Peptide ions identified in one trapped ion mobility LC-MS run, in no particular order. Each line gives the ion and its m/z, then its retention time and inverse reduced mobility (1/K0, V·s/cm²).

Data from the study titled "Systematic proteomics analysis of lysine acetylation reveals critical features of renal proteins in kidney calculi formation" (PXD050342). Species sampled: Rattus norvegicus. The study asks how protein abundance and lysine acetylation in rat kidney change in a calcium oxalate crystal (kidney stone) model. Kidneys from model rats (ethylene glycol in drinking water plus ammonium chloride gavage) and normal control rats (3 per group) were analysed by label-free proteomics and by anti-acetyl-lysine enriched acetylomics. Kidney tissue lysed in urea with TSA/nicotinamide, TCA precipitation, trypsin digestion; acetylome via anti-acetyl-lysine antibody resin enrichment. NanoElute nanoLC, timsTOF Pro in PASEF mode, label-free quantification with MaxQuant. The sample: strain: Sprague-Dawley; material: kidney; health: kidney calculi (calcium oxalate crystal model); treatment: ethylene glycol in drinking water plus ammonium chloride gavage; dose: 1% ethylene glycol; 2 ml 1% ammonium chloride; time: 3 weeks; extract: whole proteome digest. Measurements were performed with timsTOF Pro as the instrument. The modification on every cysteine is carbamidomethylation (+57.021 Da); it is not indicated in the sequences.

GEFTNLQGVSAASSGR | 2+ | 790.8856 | 36.4 min | 1.062
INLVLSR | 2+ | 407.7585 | 36.6 min | 0.794
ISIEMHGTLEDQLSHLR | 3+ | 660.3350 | 58.9 min | 0.954
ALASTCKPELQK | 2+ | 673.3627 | 12.6 min | 1.020
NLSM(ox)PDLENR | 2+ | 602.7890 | 21.8 min | 0.935
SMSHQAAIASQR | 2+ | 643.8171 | 8.0 min | 0.970
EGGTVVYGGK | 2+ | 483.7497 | 11.6 min | 0.845
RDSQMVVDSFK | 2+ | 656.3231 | 25.9 min | 1.022
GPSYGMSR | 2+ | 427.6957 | 10.7 min | 0.802
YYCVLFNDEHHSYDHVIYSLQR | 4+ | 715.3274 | 58.0 min | 1.000
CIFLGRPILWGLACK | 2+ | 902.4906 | 78.4 min | 1.167
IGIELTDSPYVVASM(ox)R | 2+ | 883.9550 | 65.3 min | 1.157
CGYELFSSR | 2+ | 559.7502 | 40.0 min | 0.915
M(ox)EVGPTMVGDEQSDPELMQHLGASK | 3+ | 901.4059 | 53.8 min | 1.007
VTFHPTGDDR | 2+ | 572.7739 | 11.9 min | 0.917